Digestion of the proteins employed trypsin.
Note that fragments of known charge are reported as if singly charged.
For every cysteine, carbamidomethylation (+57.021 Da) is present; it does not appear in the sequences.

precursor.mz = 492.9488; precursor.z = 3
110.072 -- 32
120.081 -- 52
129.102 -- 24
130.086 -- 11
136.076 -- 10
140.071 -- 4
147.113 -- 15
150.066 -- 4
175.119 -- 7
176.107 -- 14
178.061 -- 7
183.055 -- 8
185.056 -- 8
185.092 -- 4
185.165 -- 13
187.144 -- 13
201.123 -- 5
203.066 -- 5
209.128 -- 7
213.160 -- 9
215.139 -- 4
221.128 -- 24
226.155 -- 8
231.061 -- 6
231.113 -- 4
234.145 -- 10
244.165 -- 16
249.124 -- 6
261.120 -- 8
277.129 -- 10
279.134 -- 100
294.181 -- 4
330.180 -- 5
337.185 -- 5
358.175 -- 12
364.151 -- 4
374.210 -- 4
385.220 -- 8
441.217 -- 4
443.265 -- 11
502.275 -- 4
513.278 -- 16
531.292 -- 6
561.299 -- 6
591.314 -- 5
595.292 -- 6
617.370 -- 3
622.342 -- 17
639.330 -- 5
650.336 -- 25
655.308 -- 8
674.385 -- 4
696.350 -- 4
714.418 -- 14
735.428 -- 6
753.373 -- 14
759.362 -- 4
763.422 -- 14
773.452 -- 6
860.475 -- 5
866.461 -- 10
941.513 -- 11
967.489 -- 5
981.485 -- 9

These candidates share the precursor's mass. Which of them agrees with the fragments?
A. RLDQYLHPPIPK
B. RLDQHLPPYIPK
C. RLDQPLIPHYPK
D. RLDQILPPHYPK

B, peptide RLDQHLPPYIPK. The matched b and y ions number 4 for A, 9 for B, 4 for C and 4 for D.

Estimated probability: 0.99
Assignments: 110.072: immonium H, 129.102: y1-18, 130.086: y1-17, 136.076: immonium Y, 147.113: y1, 226.155: y2-18, 244.165: y2, 358.175: int(PPY), 374.210: int(PYI), 385.220: b3, 513.278: b4, 617.370: y5, 622.342: a5, 650.336: b5, 714.418: y6, 735.428: a6, 763.422: b6, 860.475: b7